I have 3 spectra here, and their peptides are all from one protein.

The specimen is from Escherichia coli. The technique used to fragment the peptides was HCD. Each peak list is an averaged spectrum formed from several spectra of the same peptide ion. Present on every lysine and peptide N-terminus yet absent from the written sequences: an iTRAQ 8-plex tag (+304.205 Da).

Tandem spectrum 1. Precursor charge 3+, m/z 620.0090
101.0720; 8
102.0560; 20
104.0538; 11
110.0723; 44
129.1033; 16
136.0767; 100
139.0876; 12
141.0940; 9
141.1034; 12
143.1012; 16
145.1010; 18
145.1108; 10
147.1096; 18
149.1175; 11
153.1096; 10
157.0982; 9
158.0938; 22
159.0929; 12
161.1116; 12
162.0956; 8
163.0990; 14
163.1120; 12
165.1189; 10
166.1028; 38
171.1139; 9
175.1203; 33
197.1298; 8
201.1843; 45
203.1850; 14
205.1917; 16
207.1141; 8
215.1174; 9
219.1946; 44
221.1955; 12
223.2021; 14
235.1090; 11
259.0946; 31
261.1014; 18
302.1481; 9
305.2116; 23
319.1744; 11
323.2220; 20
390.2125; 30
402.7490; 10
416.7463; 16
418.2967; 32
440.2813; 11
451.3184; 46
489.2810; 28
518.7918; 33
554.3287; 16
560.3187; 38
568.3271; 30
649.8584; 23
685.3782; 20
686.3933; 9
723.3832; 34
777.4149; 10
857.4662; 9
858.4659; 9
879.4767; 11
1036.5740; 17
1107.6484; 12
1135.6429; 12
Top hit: LREEFGVYAVASGR
Posterior probability: 0.99
Other possibilities: none close
Identified fragments:
imm(E): 102.0560
internal GV-CO: 129.1033
imm(Y): 136.0767
internal GV: 157.0982
y1-NH3: 158.0938
internal AV: 171.1139
y1: 175.1203
internal YA-CO: 207.1141
y2-NH3: 215.1174
internal YA: 235.1090
internal EE: 259.0946
y3-NH3: 302.1481
tag ion: 305.2116
y3: 319.1744
y4: 390.2125
b4^2: 416.7463
b1: 418.2967
y5: 489.2810
b6^2: 518.7918
y6: 560.3187
b7^2: 568.3271
b8^2: 649.8584
b9^2: 685.3782
y7: 723.3832
y9: 879.4767
b6: 1036.5740
a7: 1107.6484
b7: 1135.6429

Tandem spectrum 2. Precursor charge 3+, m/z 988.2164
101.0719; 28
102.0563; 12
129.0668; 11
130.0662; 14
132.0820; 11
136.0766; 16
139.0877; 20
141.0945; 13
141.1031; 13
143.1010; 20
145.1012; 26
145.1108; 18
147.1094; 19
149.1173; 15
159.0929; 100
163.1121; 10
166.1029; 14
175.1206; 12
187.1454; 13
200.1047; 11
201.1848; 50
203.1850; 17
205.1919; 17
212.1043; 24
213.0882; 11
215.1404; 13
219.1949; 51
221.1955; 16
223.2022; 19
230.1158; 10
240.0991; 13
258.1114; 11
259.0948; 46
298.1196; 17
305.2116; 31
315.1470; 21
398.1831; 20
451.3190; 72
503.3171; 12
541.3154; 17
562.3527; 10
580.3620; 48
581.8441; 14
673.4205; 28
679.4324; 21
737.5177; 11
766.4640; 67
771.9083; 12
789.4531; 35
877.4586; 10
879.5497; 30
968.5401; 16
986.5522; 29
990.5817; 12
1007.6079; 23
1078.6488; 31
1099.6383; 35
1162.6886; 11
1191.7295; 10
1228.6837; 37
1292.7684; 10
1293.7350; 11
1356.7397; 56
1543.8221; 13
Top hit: PTGIDPTLEQWQTLAQLSVEK
Posterior probability: 0.99
Other possibilities: none close
Identified fragments:
imm(Q): 101.0719
imm(E): 102.0563
imm(W): 159.0929
internal TL-CO: 187.1454
internal AQ: 200.1047
internal QT-H2O: 212.1043
internal DP: 213.0882
internal TL: 215.1404
internal QT: 230.1158
internal EQ-H2O: 240.0991
internal EQ: 258.1114
tag ion: 305.2116
internal QW: 315.1470
y1: 451.3190
b2: 503.3171
y2-H2O: 562.3527
y2: 580.3620
b4: 673.4205
y3: 679.4324
y4: 766.4640
y5: 879.5497
b7-H2O: 968.5401
b7: 986.5522
y6-NH3: 990.5817
y6: 1007.6079
y7: 1078.6488
b8: 1099.6383
y8: 1191.7295
b9: 1228.6837
y9: 1292.7684
b10: 1356.7397

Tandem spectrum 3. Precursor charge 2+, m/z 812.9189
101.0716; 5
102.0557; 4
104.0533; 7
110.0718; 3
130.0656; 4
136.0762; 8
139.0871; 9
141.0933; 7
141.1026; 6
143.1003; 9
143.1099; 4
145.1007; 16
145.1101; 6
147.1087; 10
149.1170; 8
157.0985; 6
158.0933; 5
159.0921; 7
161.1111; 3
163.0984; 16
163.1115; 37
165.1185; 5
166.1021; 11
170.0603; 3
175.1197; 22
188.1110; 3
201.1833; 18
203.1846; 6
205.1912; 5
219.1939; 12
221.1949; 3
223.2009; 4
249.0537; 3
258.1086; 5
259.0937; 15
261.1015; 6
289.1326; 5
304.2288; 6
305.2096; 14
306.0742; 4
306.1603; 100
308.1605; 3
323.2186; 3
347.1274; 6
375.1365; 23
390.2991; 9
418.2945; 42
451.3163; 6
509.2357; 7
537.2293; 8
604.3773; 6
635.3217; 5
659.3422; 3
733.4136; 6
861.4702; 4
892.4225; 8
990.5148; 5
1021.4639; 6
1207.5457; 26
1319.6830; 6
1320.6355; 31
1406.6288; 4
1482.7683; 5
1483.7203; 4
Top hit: IWEQELTDMR
Posterior probability: 0.99
Other possibilities: none close
Identified fragments:
imm(Q): 101.0716
imm(E): 102.0557
imm(M): 104.0533
y1-NH3: 158.0933
imm(W): 159.0921
y1: 175.1197
internal EQ: 258.1086
y2-NH3: 289.1326
tag ion: 305.2096
y2: 306.1603
a1: 390.2991
b1: 418.2945
b2: 604.3773
y5: 635.3217
b3: 733.4136
b4: 861.4702
y7: 892.4225
b5: 990.5148
y8: 1021.4639
y9: 1207.5457
b8: 1319.6830

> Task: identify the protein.
Aspartate aminotransferase (aspC, P00509).

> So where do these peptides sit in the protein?
PTGIDPTLEQWQTLAQLSVEK (184-204), IWEQELTDMR (306-315), LREEFGVYAVASGR (361-374).

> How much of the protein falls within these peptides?
Sequence coverage: 45/396 residues, 11%.